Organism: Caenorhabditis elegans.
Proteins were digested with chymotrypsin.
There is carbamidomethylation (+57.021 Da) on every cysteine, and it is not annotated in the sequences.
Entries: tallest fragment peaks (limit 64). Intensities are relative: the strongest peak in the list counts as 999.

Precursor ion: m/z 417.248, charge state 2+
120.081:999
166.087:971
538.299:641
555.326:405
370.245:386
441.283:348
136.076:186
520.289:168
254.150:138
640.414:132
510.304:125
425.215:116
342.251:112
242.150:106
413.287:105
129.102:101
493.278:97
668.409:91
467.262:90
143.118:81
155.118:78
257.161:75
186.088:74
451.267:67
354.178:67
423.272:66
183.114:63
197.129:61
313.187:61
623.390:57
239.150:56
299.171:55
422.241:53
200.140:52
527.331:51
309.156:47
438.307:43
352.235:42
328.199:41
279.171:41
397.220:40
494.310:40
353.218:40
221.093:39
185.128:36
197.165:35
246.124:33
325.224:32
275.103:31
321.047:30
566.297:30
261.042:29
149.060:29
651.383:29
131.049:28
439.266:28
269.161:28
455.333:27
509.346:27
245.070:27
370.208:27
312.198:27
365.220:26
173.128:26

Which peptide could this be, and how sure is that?
KGALANIF
Chance of being right: 99%

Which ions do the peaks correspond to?
m/z 120.081: Imm-F
m/z 166.087: y(1)
m/z 538.299: b(6)-NH3
m/z 555.326: b(6)
m/z 370.245: b(4)
m/z 441.283: b(5)
m/z 640.414: a(7)
m/z 342.251: a(4)
m/z 242.150: int GAL
m/z 413.287: a(5)
m/z 668.409: b(7)
m/z 257.161: b(3)
m/z 186.088: int AN
m/z 423.272: b(5)-H2O
m/z 313.187: int GALA
m/z 239.150: b(3)-H2O
m/z 299.171: int LAN
m/z 527.331: a(6)
m/z 352.235: b(4)-H2O
m/z 279.171: y(2)
m/z 353.218: b(4)-NH3
m/z 185.128: int AL
m/z 651.383: b(7)-NH3
m/z 269.161: b(6)-H2O++
m/z 370.208: int ALAN